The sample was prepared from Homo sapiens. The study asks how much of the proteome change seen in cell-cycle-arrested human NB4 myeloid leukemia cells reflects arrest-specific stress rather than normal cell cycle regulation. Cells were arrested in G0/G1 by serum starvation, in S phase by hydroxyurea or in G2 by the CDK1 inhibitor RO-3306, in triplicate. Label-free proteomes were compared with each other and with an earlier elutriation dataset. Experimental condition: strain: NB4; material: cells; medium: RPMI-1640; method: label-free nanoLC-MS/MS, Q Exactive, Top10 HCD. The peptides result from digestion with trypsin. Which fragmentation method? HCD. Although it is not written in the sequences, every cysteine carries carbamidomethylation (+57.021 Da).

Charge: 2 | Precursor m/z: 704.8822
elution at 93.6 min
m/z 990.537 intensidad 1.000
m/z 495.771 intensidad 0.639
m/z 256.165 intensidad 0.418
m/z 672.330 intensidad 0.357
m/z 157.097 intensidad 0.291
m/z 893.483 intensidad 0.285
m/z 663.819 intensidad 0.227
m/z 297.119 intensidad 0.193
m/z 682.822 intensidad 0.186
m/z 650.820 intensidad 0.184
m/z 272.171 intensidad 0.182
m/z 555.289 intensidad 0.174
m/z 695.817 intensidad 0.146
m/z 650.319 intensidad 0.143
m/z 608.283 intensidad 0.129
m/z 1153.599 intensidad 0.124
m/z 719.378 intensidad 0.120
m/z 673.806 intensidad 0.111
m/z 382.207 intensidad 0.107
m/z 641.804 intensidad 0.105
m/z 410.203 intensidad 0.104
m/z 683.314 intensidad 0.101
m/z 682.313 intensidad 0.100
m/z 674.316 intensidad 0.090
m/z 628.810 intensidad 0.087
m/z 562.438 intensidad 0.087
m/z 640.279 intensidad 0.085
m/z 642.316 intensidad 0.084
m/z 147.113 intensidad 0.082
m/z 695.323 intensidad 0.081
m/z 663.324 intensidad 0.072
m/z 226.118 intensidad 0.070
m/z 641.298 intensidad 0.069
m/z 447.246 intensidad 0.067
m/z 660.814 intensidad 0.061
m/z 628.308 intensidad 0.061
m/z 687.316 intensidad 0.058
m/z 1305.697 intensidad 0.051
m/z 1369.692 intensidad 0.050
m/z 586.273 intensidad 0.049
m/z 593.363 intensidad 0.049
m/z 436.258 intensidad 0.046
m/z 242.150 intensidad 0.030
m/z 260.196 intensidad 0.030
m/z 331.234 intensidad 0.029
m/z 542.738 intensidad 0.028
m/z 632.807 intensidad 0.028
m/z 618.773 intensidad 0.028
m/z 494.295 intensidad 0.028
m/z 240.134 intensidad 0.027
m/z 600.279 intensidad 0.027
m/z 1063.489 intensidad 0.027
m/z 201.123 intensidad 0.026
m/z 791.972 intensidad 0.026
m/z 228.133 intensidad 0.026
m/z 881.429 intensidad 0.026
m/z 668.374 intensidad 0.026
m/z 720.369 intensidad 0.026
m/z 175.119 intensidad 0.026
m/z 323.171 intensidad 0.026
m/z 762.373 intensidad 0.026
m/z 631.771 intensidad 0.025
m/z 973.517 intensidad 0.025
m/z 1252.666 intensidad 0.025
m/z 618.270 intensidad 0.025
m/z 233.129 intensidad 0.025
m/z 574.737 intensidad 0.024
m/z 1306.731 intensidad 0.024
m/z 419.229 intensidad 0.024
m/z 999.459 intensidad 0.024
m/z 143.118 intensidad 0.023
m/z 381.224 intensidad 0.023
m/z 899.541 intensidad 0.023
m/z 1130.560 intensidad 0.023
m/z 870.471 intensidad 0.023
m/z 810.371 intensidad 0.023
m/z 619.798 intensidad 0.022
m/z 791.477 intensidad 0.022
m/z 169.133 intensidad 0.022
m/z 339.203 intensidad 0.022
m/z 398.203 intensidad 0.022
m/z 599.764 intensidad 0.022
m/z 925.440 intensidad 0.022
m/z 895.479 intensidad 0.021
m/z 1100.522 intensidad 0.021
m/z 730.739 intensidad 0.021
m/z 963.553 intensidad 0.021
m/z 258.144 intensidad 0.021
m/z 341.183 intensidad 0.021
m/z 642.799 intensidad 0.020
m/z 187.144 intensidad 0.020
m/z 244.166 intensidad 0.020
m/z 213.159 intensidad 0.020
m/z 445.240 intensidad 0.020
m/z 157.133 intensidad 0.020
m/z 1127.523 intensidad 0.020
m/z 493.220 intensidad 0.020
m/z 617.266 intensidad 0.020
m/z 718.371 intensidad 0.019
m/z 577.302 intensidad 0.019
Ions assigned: {"157.097": "b1", "175.119": "y1", "226.118": "internal PQ", "242.150": "internal QL", "256.165": "b2", "272.171": "y2", "323.171": "internal PPQ", "339.203": "internal PQL", "419.229": "b3", "436.258": "internal PPQL", "447.246": "y8++", "495.771": "y9++", "555.289": "y5", "577.302": "y10++", "668.374": "y6", "893.483": "y8", "973.517": "y9-NH3", "990.537": "y9", "1153.599": "y10", "1252.666": "y11"}
ID: (carb)-IVYPPQLPGEPR
Certainty: very high
Alternatives: none close
Mods: carbamylation on the N-terminus; Calculated monoisotopic mass: 1407.7510 Da; Error: -0.9 ppm; Share of listed intensity explained: 43%; Bonds covered: 8 of 11; Protein match: Large ribosomal subunit protein uL22m (MRPL22, Q9NWU5); Protein positions: 51-62; Species: Homo sapiens; Residues whose order the peaks leave open: P5-Q6, P8-E10